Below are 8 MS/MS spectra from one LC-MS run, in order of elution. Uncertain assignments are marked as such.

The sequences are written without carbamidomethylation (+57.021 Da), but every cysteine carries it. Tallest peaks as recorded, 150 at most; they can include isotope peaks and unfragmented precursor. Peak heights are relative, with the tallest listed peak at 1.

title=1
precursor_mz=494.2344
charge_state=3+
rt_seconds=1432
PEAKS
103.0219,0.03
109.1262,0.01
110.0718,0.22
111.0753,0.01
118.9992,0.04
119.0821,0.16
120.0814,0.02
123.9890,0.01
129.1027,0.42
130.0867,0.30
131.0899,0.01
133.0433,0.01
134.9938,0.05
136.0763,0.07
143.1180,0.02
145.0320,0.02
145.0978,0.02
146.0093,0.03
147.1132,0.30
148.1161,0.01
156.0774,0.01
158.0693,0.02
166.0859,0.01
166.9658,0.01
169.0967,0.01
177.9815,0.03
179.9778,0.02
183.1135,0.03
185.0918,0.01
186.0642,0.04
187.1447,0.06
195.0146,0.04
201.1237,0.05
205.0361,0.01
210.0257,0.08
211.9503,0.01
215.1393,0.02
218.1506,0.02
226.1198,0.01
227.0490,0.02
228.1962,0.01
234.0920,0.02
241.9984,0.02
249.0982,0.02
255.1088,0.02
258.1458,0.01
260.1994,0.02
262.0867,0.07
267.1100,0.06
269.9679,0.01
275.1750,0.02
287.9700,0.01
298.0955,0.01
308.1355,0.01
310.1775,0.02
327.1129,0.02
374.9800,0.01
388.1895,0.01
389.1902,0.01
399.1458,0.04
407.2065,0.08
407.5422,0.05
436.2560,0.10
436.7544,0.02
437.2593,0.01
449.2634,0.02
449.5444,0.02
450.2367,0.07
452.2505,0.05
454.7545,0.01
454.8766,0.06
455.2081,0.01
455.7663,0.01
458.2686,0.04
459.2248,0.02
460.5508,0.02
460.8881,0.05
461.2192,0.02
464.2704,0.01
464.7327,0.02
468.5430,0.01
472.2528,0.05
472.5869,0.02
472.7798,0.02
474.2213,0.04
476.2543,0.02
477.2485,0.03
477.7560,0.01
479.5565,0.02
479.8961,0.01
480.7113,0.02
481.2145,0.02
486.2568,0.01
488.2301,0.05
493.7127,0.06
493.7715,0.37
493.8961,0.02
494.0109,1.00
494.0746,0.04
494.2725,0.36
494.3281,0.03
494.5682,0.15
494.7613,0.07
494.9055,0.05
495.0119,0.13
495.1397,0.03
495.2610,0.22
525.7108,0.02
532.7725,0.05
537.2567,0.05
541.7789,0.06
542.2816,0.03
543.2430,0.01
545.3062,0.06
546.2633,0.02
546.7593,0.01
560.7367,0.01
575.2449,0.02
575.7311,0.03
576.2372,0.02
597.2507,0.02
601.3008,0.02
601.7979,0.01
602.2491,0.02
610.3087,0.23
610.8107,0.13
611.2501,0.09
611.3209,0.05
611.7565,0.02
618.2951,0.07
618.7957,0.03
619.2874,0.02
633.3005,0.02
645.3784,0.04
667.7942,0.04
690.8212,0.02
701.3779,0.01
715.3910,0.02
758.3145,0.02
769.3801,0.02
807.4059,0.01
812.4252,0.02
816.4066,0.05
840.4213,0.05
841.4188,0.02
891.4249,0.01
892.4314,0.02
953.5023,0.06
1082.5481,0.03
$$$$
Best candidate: TCHESYDRTALK (confidence 0.99)
Fragment matches:
imm. H 110.07
imm. H iso1 111.08
y(1)-H2O 129.10
y(1)-NH3 130.09
y(1)-NH3 iso1 131.09
imm. C(cam) 133.04
imm. Y 136.08
y(1) 147.11
y(1) iso1 148.12
a(2) 234.09
y(2) 260.20
b(2) 262.09
b(3) 399.15
y(10)^3+ 407.21
y(10)^3+ iso1 407.54
y(11)^3+ 460.55
p-H2O^3+ 488.23
y(9)-H2O^2+ 532.77
y(9)^2+ 541.78
y(9)^2+ iso1 542.28
b(9)^2+ 575.73
b(9)^2+ iso1 576.24
y(10)-H2O^2+ 601.30
y(10)-H2O^2+ iso1 601.80
b(10)-H2O^2+ 602.25
y(10)^2+ 610.31
y(10)^2+ iso1 610.81
b(10)^2+ 611.25
b(10)^2+ iso1 611.76
b(11)^2+ 667.79
y(8) 953.50
y(9) 1082.55

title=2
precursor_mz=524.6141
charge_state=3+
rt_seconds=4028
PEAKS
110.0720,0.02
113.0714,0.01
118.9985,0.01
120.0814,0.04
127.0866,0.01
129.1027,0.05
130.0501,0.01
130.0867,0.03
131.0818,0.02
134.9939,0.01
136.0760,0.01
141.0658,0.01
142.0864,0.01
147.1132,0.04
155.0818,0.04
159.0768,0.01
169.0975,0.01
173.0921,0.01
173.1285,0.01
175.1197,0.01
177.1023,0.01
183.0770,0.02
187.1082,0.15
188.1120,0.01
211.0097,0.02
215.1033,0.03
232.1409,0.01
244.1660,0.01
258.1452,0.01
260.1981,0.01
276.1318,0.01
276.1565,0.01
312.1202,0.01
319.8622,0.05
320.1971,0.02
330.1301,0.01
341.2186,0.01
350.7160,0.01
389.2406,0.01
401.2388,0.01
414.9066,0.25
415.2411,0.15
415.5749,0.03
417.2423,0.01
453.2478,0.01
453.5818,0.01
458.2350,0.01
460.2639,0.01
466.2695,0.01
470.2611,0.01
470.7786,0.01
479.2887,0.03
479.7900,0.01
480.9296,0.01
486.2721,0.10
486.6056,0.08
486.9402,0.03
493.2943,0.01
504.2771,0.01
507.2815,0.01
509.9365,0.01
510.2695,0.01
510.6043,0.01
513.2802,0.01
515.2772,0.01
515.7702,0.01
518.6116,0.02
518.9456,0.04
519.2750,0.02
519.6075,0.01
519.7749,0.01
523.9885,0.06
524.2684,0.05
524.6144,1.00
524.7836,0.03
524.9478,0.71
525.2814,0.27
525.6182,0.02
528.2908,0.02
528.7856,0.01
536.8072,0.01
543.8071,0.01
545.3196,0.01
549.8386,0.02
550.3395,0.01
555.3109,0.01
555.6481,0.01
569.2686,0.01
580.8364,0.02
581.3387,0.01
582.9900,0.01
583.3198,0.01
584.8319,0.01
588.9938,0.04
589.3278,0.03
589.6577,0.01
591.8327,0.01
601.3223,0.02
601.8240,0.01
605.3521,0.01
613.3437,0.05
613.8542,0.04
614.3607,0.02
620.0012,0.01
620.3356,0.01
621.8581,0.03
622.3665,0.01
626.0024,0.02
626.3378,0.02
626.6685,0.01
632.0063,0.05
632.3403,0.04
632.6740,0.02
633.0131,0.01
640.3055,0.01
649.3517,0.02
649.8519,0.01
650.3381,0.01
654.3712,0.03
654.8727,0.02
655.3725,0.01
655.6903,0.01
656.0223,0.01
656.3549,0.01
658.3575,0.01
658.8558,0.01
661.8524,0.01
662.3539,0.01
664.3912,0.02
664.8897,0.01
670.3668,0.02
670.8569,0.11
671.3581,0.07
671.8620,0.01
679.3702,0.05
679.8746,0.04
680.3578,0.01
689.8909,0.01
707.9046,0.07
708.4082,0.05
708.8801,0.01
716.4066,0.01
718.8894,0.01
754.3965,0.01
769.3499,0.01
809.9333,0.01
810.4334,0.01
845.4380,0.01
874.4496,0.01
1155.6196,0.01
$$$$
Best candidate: DVDGLDRTAGAIRGR (confidence 0.99)
Fragment matches:
y(1) 175.12
a(2) 187.11
a(2) iso1 188.11
b(2) 215.10
y(2) 232.14
b(3)-H2O 312.12
b(3) 330.13
y(7)^2+ 350.72
y(8)^2+ 401.24
y(12)^3+ 414.91
y(12)^3+ iso1 415.24
y(12)^3+ iso2 415.57
y(13)^3+ 453.25
y(13)^3+ iso1 453.58
y(9)-NH3^2+ 470.78
y(9)^2+ 479.29
y(9)^2+ iso1 479.79
y(14)^3+ 486.27
y(14)^3+ iso1 486.61
y(14)^3+ iso2 486.94
p-H2O^3+ 518.61
p^3+ 524.61
p^3+ iso1 524.95
p^3+ iso2 525.28
p^3+ iso3 525.62
y(10)-NH3^2+ 528.29
y(10)^2+ 536.81
y(11)-NH3^2+ 584.83
y(12)-NH3^2+ 613.34
y(12)^2+ 621.86
b(13)-H2O^2+ 661.85
b(13)-H2O^2+ iso1 662.35
y(13)-H2O^2+ 670.37
b(13)^2+ 670.86
b(13)^2+ iso1 671.36
b(13)^2+ iso2 671.86
y(13)^2+ 679.37
y(13)^2+ iso1 679.87

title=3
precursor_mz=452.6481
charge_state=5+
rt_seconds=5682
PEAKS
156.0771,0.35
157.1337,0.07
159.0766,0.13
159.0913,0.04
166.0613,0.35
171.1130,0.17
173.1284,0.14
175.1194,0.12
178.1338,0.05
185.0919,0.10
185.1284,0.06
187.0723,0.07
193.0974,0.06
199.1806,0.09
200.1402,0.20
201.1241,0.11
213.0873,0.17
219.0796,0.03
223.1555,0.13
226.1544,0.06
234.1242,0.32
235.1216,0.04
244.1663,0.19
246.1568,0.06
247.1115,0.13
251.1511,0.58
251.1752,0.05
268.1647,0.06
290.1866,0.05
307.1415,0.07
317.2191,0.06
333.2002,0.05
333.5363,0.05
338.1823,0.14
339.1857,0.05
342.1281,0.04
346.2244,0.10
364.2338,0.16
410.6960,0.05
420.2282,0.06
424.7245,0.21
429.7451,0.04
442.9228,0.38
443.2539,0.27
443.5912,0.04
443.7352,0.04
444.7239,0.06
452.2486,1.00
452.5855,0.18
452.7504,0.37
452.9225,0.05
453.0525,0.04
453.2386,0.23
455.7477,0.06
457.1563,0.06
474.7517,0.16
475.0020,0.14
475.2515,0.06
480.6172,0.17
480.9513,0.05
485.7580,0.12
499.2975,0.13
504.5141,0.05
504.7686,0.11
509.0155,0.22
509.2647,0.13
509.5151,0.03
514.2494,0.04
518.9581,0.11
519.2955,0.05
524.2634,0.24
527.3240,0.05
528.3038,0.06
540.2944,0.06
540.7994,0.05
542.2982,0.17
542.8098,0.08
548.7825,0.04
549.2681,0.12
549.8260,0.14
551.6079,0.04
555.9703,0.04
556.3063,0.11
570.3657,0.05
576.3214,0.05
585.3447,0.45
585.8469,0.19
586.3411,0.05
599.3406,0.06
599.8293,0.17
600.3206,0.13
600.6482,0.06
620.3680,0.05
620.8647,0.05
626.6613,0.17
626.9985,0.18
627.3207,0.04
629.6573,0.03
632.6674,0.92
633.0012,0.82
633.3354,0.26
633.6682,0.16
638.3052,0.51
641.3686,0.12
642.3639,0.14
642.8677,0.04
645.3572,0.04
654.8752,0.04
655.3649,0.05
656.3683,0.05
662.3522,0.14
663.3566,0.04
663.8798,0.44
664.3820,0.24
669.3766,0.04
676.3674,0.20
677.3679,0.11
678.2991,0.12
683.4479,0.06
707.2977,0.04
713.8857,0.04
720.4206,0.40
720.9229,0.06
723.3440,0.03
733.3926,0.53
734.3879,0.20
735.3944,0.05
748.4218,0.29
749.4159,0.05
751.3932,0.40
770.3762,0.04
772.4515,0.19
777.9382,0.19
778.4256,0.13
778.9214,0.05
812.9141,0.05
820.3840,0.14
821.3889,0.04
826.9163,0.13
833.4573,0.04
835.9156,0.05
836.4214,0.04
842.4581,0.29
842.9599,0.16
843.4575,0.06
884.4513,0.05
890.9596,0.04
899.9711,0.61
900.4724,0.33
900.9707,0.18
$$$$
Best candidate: LIHPDEDISLEERRAQLPK (confidence 0.95)
Fragment matches:
a(2) 199.18
y(2)-H2O 226.15
y(2) 244.17
y(7)^3+ 290.19
y(8)^3+ 333.20
y(8)^3+ iso1 333.54
internal PDE 342.13
b(3)-H2O 346.22
b(3) 364.23
b(7)^2+ 410.70
y(11)^3+ 442.92
internal ISLE 443.25
internal PDED 457.16
y(12)^3+ 480.62
y(12)^3+ iso1 480.95
y(8)^2+ 499.30
y(13)^3+ 518.96
y(13)^3+ iso1 519.30
b(5) 576.32
y(15)^3+ 600.32
y(10)^2+ 620.37
y(10)^2+ iso1 620.86
y(16)^3+ 632.67
y(16)^3+ iso1 633.00
y(16)^3+ iso2 633.34
y(16)^3+ iso3 633.67
y(11)-H2O^2+ 654.88
y(11)-NH3^2+ 655.36
y(11)^2+ 663.88
y(11)^2+ iso1 664.38
y(12)^2+ 720.42
y(12)^2+ iso1 720.92
y(13)^2+ 777.94
b(7) 820.38
b(7) iso1 821.39
y(14)-H2O^2+ 833.46
y(14)^2+ 842.46
y(14)^2+ iso1 842.96
y(14)^2+ iso2 843.46
y(15)-H2O^2+ 890.96
y(15)^2+ 899.97
y(15)^2+ iso1 900.47
y(15)^2+ iso2 900.97
Probable co-eluting peptide: GPLNWYR/2 at m/z 453.24, with y(1) 175.12, b(3) 268.16, y(2) 338.18, y(3) 524.26, y(4) 638.31, y(5) 751.39

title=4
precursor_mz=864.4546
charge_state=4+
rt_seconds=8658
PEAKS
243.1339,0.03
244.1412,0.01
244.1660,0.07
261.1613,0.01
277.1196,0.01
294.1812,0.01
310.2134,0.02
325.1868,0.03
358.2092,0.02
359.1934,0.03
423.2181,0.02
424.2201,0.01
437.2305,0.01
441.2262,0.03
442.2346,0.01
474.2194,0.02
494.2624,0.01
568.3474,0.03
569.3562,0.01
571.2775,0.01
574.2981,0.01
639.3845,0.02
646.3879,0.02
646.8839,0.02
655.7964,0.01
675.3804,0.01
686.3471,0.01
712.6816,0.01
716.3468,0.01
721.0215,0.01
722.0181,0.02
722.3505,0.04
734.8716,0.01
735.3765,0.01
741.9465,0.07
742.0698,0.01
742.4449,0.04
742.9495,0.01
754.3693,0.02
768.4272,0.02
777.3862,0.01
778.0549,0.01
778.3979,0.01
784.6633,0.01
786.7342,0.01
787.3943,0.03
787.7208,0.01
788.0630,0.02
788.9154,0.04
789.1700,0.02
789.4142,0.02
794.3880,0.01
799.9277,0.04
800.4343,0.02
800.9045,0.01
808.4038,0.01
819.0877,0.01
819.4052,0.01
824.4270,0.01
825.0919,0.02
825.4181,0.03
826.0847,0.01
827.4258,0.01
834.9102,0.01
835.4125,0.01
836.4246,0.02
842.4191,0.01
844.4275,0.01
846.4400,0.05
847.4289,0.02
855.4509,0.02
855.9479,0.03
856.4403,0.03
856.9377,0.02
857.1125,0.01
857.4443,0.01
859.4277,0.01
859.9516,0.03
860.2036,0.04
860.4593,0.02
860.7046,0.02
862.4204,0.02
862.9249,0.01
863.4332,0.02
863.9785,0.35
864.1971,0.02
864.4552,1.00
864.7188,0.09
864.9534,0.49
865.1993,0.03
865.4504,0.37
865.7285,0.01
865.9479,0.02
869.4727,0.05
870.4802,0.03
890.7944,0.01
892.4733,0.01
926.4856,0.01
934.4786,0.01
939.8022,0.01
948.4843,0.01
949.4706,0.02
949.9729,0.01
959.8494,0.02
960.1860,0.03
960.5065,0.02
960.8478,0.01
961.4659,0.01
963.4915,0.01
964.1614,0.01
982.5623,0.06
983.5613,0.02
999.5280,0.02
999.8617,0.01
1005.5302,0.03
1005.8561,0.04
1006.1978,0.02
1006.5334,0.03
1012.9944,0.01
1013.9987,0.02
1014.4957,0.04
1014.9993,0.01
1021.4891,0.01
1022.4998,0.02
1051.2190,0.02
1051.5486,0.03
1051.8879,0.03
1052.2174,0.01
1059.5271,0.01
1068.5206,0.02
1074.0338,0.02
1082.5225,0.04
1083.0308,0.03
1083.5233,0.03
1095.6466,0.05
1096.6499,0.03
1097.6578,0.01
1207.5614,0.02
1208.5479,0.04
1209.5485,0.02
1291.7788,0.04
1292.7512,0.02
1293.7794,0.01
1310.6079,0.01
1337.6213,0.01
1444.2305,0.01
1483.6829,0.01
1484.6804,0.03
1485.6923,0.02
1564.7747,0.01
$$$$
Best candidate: IWHHSFYNELRVALEEHPTLLTEAPLNPK (confidence 0.99)
Fragment matches:
y(2) 244.17
internal PLN 325.19
y(3) 358.21
b(3) 437.23
y(5) 568.35
y(5) iso1 569.36
b(4) 574.30
y(6) 639.38
b(10)-NH3^2+ 655.80
y(7) 768.43
b(19)^3+ 787.39
b(20)^3+ 825.09
b(13)^2+ 827.43
y(15)-NH3^2+ 836.42
p-H2O^4+ 859.95
p-NH3^4+ 860.20
p-NH3^4+ iso1 860.46
p-NH3^4+ iso2 860.70
p^4+ 864.46
y(8) 869.47
y(8) iso1 870.48
b(15)^2+ 948.48
y(9) 982.56
y(9) iso1 983.56
b(16)^2+ 1012.99
y(10) 1095.65
y(10) iso1 1096.65
y(10) iso2 1097.66
b(10)-NH3 1310.61
b(24)^2+ 1444.23
b(12)-H2O 1564.77

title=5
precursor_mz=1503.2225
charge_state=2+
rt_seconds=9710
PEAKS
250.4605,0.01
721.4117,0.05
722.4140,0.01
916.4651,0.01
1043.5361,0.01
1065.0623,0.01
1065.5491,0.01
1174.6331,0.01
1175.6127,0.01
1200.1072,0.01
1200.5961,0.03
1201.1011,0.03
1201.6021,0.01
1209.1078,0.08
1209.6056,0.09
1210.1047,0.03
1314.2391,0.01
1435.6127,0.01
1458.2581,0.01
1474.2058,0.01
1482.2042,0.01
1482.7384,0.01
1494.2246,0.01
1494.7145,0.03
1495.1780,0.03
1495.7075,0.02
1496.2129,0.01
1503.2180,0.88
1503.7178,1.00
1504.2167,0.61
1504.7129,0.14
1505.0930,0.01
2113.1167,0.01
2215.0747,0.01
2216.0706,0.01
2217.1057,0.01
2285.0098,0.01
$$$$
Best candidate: YFYDQCPAVAGYGPIEQLPDYNRIR (confidence 0.60)
Fragment matches:
y(5) 721.41
y(5) iso1 722.41
y(7)-NH3 916.47
y(19)^2+ 1065.06
y(9) 1174.63
y(21)-H2O^2+ 1200.11
y(21)-NH3^2+ 1200.60
y(21)-NH3^2+ iso1 1201.10
y(21)-NH3^2+ iso2 1201.60
y(21)^2+ 1209.11
y(21)^2+ iso1 1209.61
y(21)^2+ iso2 1210.10
b(12) 1435.61
p-H2O^2+ 1494.22
p-NH3^2+ 1494.71
p^2+ 1503.22
p^2+ iso1 1503.72
p^2+ iso2 1504.22
p^2+ iso3 1504.71
b(20) 2285.01

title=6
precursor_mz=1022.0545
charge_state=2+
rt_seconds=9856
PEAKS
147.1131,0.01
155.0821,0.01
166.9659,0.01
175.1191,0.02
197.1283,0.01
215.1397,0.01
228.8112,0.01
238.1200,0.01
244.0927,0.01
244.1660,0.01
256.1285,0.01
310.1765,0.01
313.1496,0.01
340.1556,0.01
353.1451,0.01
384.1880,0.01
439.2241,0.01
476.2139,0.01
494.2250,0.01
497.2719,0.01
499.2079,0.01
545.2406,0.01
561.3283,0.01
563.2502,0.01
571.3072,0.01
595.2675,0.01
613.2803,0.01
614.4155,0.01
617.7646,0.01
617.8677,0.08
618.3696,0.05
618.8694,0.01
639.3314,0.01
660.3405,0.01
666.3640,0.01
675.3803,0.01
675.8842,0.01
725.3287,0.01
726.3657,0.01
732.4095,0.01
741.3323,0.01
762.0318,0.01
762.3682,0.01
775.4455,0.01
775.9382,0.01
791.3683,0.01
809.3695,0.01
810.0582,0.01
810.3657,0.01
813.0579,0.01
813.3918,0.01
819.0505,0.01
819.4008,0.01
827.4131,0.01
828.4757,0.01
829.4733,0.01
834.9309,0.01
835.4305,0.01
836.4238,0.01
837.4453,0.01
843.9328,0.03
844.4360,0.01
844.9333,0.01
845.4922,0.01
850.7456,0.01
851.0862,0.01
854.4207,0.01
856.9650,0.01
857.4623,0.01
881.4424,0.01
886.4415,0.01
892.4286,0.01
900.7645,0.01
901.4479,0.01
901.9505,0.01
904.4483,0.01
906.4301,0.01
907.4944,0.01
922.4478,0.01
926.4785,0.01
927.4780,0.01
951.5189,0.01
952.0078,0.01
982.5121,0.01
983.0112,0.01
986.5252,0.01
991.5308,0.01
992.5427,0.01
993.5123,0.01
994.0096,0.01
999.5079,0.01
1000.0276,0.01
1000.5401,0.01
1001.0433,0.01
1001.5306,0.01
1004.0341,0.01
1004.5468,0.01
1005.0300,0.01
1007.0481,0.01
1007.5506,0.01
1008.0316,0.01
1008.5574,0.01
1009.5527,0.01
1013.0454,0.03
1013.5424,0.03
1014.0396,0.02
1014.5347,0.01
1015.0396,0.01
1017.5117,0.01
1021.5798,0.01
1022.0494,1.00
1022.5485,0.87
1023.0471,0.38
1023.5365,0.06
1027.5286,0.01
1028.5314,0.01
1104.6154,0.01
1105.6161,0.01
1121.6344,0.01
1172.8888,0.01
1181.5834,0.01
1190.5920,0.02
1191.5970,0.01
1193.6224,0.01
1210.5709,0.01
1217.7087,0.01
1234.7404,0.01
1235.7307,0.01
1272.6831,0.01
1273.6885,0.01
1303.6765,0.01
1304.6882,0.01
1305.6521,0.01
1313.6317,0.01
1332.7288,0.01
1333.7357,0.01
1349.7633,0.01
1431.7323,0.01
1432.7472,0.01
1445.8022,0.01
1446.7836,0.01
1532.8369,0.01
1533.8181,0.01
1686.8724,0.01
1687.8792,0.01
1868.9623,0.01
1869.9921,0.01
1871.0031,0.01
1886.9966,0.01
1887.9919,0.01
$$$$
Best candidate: AASTYSLDILYSGSGILRR (confidence 0.90)
Fragment matches:
y(1) 175.12
b(4)-H2O 313.15
b(5)-H2O 476.21
b(5) 494.23
y(10)^2+ 561.33
b(6)-H2O 563.25
y(5) 614.42
y(11)^2+ 617.87
y(11)^2+ iso1 618.37
y(11)^2+ iso2 618.87
y(12)-H2O^2+ 666.36
y(12)^2+ 675.38
y(12)^2+ iso1 675.88
y(14)^2+ 775.45
b(8)-H2O 791.37
b(8) 809.37
b(8) iso1 810.37
y(8)-NH3 828.48
y(8)-NH3 iso1 829.47
y(8) 845.49
y(15)^2+ 856.97
y(15)^2+ iso1 857.46
b(9)-H2O 904.45
y(16)^2+ 907.49
b(9) 922.45
b(18)-NH3^2+ 926.48
y(18)^2+ 986.53
y(9)-NH3 991.53
y(9)-NH3 iso1 992.54
p-H2O^2+ 1013.05
p-H2O^2+ iso1 1013.54
p-H2O^2+ iso2 1014.04
p-H2O^2+ iso3 1014.53
b(10)-H2O 1017.51
p^2+ 1022.05
p^2+ iso1 1022.55
p^2+ iso2 1023.05
y(10)-NH3 1104.62
y(10)-NH3 iso1 1105.62
y(10) 1121.63
y(11)-NH3 1217.71
y(11) 1234.74
y(12)-NH3 1332.73
y(12)-NH3 iso1 1333.74
y(12) 1349.76
y(13)-NH3 1445.80
y(14)-NH3 1532.84
b(18) 1868.96
Probable co-eluting peptide: EIDPGTQLYTVTSSLEYK/2 at m/z 1022.51, with y(1) 147.11, y(2) 310.18, b(6) 613.28, y(5) 639.33, y(6) 726.37, y(7) 827.41, b(8) 854.42, y(9) 1027.53, y(10) 1190.59, y(11) 1303.68, y(12) 1431.73

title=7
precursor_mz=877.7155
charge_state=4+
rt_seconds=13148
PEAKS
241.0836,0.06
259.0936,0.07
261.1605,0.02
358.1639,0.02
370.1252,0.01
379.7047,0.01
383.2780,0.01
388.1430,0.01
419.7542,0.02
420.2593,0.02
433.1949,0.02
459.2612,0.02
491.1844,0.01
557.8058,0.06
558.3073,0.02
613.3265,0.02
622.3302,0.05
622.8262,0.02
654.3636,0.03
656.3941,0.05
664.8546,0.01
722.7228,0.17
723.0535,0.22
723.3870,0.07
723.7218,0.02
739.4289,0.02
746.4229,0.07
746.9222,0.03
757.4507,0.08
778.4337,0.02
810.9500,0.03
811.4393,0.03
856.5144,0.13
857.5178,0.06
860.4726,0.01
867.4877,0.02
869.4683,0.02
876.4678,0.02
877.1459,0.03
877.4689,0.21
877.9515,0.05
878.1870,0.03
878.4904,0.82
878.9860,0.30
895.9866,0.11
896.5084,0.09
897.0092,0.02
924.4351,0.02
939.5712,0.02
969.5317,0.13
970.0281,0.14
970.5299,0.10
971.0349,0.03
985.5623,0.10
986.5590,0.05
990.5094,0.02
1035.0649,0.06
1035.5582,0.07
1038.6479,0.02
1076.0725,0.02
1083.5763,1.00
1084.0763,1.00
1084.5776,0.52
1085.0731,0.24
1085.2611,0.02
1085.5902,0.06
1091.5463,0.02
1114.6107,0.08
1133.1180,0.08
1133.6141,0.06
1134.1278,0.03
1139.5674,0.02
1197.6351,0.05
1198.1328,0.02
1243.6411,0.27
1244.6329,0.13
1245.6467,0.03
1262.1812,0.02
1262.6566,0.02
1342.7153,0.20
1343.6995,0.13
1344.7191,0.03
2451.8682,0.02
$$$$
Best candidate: RLICLTVEEEVPMFGLEAIWRNGQVVGHVR (confidence 0.99)
Fragment matches:
internal EE-H2O 241.08
internal EE 259.09
internal VEE 358.16
b(3) 383.28
b(7)-H2O^2+ 419.75
b(7)-H2O^2+ iso1 420.26
internal PMFG 433.19
b(9)^2+ 557.81
b(9)^2+ iso1 558.31
b(10)-H2O^2+ 613.33
b(10)^2+ 622.33
b(10)^2+ iso1 622.83
y(11)^2+ 654.36
b(5) 656.39
y(19)^3+ 722.72
y(19)^3+ iso1 723.05
y(19)^3+ iso2 723.39
y(19)^3+ iso3 723.72
b(6)-H2O 739.43
y(13)^2+ 746.42
y(13)^2+ iso1 746.92
b(6) 757.45
y(14)^2+ 810.95
b(7) 856.51
b(7) iso1 857.52
y(15)^2+ 867.49
y(16)^2+ 895.99
y(17)^2+ 969.53
y(17)^2+ iso1 970.03
y(17)^2+ iso2 970.53
y(17)^2+ iso3 971.03
b(8) 985.56
b(8) iso1 986.56
y(18)^2+ 1035.06
y(18)^2+ iso1 1035.56
y(19)^2+ 1083.58
y(19)^2+ iso1 1084.08
y(19)^2+ iso2 1084.58
y(19)^2+ iso3 1085.07
b(9) 1114.61
y(20)^2+ 1133.12
y(20)^2+ iso1 1133.61
y(21)^2+ 1197.64
y(21)^2+ iso1 1198.13
b(10) 1243.64
y(22)^2+ 1262.18
b(11) 1342.72

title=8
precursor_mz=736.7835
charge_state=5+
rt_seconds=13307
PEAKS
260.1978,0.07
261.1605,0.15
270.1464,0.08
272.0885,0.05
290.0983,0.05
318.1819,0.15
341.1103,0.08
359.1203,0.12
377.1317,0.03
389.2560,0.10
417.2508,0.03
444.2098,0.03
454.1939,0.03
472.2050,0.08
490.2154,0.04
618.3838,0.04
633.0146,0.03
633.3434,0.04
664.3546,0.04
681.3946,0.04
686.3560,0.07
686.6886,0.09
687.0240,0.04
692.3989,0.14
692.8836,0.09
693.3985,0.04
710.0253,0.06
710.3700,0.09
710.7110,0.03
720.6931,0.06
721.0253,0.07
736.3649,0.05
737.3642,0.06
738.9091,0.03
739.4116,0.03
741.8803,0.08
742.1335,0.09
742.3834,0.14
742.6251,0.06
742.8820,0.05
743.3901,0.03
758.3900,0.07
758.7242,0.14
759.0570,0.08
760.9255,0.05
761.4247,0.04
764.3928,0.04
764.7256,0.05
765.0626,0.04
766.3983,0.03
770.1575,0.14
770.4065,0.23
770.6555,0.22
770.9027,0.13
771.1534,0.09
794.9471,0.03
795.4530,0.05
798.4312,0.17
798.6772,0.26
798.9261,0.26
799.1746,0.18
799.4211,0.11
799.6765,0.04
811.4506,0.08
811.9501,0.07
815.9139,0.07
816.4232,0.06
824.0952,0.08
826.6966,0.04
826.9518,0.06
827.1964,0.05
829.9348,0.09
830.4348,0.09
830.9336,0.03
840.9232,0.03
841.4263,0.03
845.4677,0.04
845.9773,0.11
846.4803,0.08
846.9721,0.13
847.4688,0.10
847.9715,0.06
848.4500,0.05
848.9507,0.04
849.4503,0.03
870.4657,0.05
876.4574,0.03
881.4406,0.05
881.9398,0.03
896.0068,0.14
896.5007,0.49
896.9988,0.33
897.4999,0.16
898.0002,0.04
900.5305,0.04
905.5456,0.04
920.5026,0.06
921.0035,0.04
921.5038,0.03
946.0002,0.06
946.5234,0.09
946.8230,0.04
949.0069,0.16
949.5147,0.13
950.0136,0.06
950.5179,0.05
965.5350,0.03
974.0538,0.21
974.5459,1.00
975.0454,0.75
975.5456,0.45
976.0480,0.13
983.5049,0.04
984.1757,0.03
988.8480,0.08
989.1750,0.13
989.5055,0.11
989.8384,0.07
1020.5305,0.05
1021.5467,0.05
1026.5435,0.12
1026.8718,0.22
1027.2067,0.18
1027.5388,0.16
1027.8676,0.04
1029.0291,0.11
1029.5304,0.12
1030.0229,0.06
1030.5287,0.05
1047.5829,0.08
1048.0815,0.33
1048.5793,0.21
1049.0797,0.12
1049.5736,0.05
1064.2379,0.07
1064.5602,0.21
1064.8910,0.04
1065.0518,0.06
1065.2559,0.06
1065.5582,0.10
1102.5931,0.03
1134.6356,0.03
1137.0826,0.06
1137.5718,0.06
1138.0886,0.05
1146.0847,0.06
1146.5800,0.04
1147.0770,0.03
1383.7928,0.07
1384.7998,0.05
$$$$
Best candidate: SDSSIILQERFLYACGFATHPDEELLRALLSK (confidence 0.90)
Fragment matches:
b(3)-H2O 272.09
b(3) 290.10
b(4)-H2O 359.12
b(4) 377.13
b(5)-H2O 472.21
b(5) 490.22
y(17)^3+ 633.01
y(17)^3+ iso1 633.34
y(18)^3+ 686.36
y(18)^3+ iso1 686.69
y(18)^3+ iso2 687.02
y(12)^2+ 692.40
y(19)^3+ 710.03
y(13)^2+ 760.93
y(13)^2+ iso1 761.42
y(20)^3+ 764.39
y(20)^3+ iso1 764.73
y(20)^3+ iso2 765.06
y(14)^2+ 811.45
y(14)^2+ iso1 811.95
y(15)^2+ 846.97
y(15)^2+ iso1 847.47
y(15)^2+ iso2 847.97
y(16)^2+ 920.50
y(16)^2+ iso1 921.00
y(16)^2+ iso2 921.50
y(17)^2+ 949.01
y(17)^2+ iso1 949.51
y(17)^2+ iso2 950.01
y(17)^2+ iso3 950.52
y(25)^3+ 988.85
y(25)^3+ iso1 989.18
y(25)^3+ iso2 989.51
y(25)^3+ iso3 989.84
y(18)-NH3^2+ 1020.53
y(26)^3+ 1026.54
y(26)^3+ iso1 1026.87
y(26)^3+ iso2 1027.21
y(26)^3+ iso3 1027.54
y(18)^2+ 1029.03
y(18)^2+ iso1 1029.53
y(18)^2+ iso2 1030.02
y(18)^2+ iso3 1030.53
y(27)^3+ 1064.24
y(19)^2+ 1064.56
y(20)-H2O^2+ 1137.08
y(20)^2+ 1146.08
y(20)^2+ iso1 1146.58
y(20)^2+ iso2 1147.08
y(12) 1383.79
y(12) iso1 1384.80

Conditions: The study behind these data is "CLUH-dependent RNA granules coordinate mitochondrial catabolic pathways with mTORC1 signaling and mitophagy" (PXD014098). Biological source: Mus musculus. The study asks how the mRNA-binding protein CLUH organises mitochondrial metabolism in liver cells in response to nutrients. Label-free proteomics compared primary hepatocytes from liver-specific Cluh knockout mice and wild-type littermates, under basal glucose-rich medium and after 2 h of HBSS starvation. Sample details: material: primary hepatocytes; genotype: liver-specific Cluh knockout. The proteins were cleaved with trypsin. MS instrument: Q Exactive | fragmentation: HCD.